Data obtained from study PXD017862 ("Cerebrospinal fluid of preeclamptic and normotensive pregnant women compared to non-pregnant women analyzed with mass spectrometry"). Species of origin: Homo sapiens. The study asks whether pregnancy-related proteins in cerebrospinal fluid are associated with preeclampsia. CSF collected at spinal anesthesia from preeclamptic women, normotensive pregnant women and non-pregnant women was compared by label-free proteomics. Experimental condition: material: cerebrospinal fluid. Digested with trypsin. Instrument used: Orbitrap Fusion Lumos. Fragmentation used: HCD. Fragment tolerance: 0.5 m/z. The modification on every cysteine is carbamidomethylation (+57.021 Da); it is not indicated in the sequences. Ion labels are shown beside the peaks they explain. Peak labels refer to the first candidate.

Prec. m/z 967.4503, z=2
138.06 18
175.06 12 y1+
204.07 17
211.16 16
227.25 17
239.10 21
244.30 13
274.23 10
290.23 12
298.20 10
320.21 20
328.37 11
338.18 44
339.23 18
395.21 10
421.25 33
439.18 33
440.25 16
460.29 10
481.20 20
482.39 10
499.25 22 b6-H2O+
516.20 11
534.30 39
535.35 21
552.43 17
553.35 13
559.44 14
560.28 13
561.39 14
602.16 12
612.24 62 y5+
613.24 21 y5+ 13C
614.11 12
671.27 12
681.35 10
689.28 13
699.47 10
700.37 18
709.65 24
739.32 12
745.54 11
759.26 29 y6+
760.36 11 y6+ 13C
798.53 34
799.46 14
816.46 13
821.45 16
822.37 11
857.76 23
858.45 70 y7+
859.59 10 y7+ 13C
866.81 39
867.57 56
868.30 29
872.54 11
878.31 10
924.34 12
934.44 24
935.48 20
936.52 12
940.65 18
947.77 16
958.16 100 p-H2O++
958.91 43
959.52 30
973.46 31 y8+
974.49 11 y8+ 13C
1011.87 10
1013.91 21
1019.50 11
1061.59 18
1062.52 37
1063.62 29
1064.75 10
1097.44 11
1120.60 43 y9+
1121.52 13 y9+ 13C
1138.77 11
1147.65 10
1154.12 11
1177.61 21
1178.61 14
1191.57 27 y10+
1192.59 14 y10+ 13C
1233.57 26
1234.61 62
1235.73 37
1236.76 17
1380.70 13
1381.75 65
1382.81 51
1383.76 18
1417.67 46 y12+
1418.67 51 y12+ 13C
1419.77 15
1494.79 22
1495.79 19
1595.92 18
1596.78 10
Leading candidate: GSVGSEPQ(deam)AFDVFPENPR
Confidence: 95%
Mods: deamidation on Q8
Calculated mass: 1932.8854 Da
Precursor mass error: +0.3 ppm
Matched intensity: 26%
Measured neutral mass: 1932.886 Da
Order not fixed by the main ion series: G1-E6, P7-Q8, P14-P17